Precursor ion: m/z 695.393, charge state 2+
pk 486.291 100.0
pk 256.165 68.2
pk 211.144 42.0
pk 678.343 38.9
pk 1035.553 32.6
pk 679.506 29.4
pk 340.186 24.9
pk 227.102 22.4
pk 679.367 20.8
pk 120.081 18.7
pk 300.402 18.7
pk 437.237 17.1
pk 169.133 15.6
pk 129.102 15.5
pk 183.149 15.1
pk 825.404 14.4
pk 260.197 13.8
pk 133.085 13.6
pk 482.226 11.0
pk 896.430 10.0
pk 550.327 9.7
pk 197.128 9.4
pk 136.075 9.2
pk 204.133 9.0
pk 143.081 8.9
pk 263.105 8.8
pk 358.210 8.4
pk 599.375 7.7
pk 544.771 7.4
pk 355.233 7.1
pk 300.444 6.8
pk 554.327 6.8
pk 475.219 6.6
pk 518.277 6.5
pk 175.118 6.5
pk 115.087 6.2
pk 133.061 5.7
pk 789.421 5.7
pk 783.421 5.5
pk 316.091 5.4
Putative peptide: AAIVPLFPVYDGK
How sure: secure, 99%
Modifications: none; Calculated monoisotopic mass: 1388.7704 Da; Backbone bonds with an ion: 7 of 12; Neutral mass: 1388.771 Da
Peak annotations:
256.165,b3
678.343,y6
1035.553,y9
120.081,imm. F
129.102,y1-H2O
825.404,y7
482.226,y4
136.075,imm. Y
204.133,y2
143.081,b2
358.210,PLF internal
355.233,b4
475.219,PVYD internal
518.277,y9²⁺
115.087,a2

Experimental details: The sample was digested using trypsin. Measured on Q Exactive HF.